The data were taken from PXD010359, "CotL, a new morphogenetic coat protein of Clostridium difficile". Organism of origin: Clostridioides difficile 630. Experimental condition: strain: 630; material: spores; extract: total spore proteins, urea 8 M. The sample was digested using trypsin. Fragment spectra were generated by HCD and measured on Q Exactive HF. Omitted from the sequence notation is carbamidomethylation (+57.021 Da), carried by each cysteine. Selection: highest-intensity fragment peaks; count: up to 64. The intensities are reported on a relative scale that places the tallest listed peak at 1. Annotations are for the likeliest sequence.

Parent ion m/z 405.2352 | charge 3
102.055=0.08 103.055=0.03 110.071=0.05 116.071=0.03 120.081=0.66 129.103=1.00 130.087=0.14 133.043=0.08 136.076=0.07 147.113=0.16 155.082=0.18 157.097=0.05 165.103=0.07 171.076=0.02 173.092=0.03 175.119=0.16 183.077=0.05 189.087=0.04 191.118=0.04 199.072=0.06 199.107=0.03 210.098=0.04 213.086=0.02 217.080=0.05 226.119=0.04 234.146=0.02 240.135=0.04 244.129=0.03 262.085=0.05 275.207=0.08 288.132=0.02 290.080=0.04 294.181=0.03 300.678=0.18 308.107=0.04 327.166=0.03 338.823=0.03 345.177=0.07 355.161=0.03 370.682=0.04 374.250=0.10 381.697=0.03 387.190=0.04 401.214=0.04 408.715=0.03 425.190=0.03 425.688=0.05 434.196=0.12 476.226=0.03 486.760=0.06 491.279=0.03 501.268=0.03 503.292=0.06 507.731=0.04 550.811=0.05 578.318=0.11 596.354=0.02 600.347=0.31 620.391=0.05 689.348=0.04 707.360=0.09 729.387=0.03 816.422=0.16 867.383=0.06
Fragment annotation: imm(E) (102.06), y1 (175.12), int(GVS-H2O) (226.12), int(GVS) (244.13), y5 2+ (300.68), y3 (374.25), y7 2+ (408.72), y9 2+ (486.76), y4 (503.29), y10 2+ (550.81), y5 (600.35), y6 (729.39), y7 (816.42)
Top hit: LKGVSEPEAKR
P(correct): 99%
Competing matches: -
PTMs: none
Molecular formula: C52H92N16O17
Monoisotopic mass: 1212.6826 Da
Mass error: +0.9 ppm
Cleavages seen: 8 of 10
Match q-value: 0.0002
Source protein: GMP synthase [glutamine-hydrolyzing] (guaA, Q18CT8)
Protein positions: 286-296